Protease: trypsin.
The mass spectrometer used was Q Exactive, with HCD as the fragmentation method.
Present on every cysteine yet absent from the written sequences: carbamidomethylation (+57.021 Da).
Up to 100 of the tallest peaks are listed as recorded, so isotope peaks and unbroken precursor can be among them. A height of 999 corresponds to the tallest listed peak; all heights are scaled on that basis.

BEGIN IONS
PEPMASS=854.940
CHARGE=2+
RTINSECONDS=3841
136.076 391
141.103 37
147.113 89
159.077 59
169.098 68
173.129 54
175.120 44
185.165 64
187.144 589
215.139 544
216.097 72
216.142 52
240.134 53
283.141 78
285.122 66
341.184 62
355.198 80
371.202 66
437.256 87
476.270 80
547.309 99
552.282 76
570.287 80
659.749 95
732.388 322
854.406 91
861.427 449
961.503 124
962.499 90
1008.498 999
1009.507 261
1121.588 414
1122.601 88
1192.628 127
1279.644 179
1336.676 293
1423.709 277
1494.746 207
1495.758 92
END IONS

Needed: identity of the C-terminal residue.
Lysine (K)

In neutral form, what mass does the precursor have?
Result 1707.865 Da; calc: (m/z − 1.00728) × 2.

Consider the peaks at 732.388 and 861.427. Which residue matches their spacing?
Subtraction gives 129.039, which matches the residue mass of glutamate (E) (129.043).

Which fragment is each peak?
y1 147.113
internal AS 159.077
a2 187.144
b2 215.139
internal ASG 216.097
b2 iso1 216.142
b4-H2O 355.198
y4 476.270
y5 547.309
y10-H2O²⁺ 552.282
b7-H2O 570.287
y7 732.388
y8 861.427
y9 1008.498
y9 iso1 1009.507
y10 1121.588
y11 1192.628
y12 1279.644
y13 1336.676
y14 1423.709
y15 1494.746
y15 iso1 1495.758

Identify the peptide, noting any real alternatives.
1) TLASGSALFENAAETVK, very high, 99%

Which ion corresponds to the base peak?
The m/z 1008.498 peak is y9, meaning the last 9 residues (FENAAETVK), charge 1+.

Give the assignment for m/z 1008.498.
The peak at m/z 1008.498 is assigned to y9, which represents the last 9 residues (FENAAETVK), charge 1+.

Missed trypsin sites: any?
None.

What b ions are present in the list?
b2.